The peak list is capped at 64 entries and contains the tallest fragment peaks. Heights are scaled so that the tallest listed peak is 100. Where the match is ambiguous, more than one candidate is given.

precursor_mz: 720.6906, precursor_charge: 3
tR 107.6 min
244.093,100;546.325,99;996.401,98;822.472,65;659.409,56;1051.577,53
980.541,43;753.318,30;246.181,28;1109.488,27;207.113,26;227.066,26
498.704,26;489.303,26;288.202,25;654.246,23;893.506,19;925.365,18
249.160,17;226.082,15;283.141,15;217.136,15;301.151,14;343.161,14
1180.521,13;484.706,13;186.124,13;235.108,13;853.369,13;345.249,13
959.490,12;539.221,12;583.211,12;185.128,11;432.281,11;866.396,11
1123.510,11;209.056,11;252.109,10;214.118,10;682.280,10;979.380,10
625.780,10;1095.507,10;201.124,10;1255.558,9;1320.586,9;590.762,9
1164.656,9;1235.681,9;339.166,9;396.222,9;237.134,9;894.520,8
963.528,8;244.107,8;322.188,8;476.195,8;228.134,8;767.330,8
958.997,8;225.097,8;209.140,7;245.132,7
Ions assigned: 185.128 (internal AI) | 207.113 (internal AY-CO) | 225.097 (internal SH) | 226.082 (b2-H2O) | 227.066 (b2-NH3) | 228.134 (internal QV) | 235.108 (internal AY) | 244.093 (b2) | 246.181 (y2) | 252.109 (internal HN) | 301.151 (internal GGSV) | 343.161 (b3) | 345.249 (y3) | 432.281 (y4) | 489.303 (y5) | 498.704 (b9²⁺) | 546.325 (y6) | 590.762 (b11²⁺) | 659.409 (y7) | 822.472 (y8) | 893.506 (y9) | 925.365 (b8) | 958.997 (y19²⁺) | 979.380 (b9-NH3) | 980.541 (y10) | 996.401 (b9) | 1051.577 (y11) | 1109.488 (b10) | 1164.656 (y12) | 1180.521 (b11) | 1320.586 (b13-H2O)
Shortlist:
#1 DQVDESHNAIASAYLGGSVVK [99%]
Modifications: none
Elemental formula: C92H146N26O34
Mass error: +0.2 ppm
Cleavages seen: 14 of 20
Protein's organism: Chlorobaculum tepidum
Observed mass: 2159.050 Da
Residues whose order the peaks leave open: D1-Q2, D4-N8, V20-K21

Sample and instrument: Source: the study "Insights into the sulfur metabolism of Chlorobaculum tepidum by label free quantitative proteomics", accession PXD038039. This one is from Chlorobaculum tepidum TLS. Sample details: material: whole cell lysate; time: 20 hours post incubation. enzyme=trypsin. Acquired with HCD fragmentation.